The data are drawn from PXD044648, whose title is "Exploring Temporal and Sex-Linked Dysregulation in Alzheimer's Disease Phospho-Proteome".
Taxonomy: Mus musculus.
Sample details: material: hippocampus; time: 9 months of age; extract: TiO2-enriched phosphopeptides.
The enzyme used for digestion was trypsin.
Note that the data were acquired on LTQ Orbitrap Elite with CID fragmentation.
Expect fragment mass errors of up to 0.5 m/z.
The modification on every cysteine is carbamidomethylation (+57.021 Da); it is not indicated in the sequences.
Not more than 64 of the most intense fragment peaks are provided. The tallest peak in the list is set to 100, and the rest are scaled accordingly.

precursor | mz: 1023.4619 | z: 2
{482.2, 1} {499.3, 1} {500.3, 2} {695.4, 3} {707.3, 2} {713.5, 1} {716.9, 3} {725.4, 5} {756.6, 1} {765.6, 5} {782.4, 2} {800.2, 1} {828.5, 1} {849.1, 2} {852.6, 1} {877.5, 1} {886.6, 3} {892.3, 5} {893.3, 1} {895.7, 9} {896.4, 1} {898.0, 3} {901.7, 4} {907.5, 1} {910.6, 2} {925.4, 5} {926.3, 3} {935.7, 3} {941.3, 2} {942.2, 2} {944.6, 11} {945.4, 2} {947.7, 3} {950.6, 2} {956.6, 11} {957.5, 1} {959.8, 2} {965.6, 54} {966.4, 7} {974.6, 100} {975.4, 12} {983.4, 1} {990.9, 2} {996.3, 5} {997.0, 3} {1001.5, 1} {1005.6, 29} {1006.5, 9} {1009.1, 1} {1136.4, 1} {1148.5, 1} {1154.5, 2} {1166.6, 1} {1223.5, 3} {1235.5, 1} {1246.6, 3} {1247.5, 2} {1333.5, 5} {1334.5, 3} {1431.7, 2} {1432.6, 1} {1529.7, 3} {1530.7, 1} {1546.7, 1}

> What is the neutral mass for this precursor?
Taking the proton mass 1.00728 off the m/z and then multiplying by 2 gives 2044.909 Da.

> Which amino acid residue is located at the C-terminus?
It is lysine (K).

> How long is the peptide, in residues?
The peptide has 19 residues.

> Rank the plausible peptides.
GTPSSSPVSPQES[Phospho]PKHESK - very likely

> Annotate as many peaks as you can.
mz,ion
500.3,y4
695.4,b8-H2O
725.4,y6
782.4,b9-H2O
892.3,y7
893.3,y7 M+1
895.7,y17-H3PO4 2+ or y16 2+
901.7,b18-H3PO4 2+
944.6,y17 2+
974.6,p-H3PO4 2+
1148.5,y10-H3PO4
1154.5,b12
1223.5,b13-H3PO4
1235.5,y11-H3PO4
1246.6,y10
1247.5,y10 M+1
1333.5,y11
1431.7,y13-H3PO4

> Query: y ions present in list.
y4, y6, y7, y10, y11 and y17.

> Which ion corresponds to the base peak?
The identity of the m/z 974.6 peak is p-H3PO4 2+: the whole peptide after loss of phosphoric acid.

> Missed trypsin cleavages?
Yes: after K15 (1 in all).

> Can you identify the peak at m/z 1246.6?
It is y10 at m/z 1246.6: the last 10 residues (PQESPKHESK), charge 1+.